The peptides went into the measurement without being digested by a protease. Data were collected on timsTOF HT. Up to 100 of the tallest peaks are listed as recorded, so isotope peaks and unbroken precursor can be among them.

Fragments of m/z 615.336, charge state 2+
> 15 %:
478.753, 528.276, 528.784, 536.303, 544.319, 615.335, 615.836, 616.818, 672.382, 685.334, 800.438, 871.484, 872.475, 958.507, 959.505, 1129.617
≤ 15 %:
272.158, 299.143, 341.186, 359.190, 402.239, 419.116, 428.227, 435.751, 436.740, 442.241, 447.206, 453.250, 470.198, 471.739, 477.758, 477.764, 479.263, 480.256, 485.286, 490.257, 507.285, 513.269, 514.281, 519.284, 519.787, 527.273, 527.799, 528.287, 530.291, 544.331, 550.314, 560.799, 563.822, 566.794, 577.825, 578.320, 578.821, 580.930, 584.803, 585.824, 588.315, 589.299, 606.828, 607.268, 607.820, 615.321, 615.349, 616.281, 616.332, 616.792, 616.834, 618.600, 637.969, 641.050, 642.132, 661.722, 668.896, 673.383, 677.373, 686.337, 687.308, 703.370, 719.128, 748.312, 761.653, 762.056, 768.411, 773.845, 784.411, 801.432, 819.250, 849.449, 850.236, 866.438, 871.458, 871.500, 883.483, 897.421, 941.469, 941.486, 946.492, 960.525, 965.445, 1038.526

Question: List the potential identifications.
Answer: TGISAQQNRVVG
Chance of being right: 99%

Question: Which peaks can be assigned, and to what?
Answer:
544.319	y5
672.382	y6
800.438	y7
871.484	y8
958.507	y9
536.303	y10 2+
272.158	b3
359.190	b4
478.753	b9 2+
528.287	b10 2+
577.825	b11 2+
941.486	y9-NH3
341.186	b4-H2O
1038.526	b10-NH3
519.284	b10-H2O 2+
606.828	parent-NH3 2+
615.335	parent 2+
527.273	internal QQNR
519.787	b10-H2O 2+ M+1
528.784	b10 2+ M+1
615.836	parent 2+ M+1
616.332	parent 2+ M+2
616.834	parent 2+ M+3
673.383	y6 M+1
959.505	y9 M+1

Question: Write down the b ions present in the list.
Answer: b3, b4, b9, b10 and b11.

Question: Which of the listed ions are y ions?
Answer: y5, y6, y7, y8, y9 and y10.

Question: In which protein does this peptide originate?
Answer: Clathrin heavy chain 1 (Cltc, Q68FD5), residues 168 to 179 (shared; other genes: 1).

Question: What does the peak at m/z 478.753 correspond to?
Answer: Ion: b9 2+. m/z: 478.753. Corresponds to the first 9 residues (TGISAQQNR), charge 2+.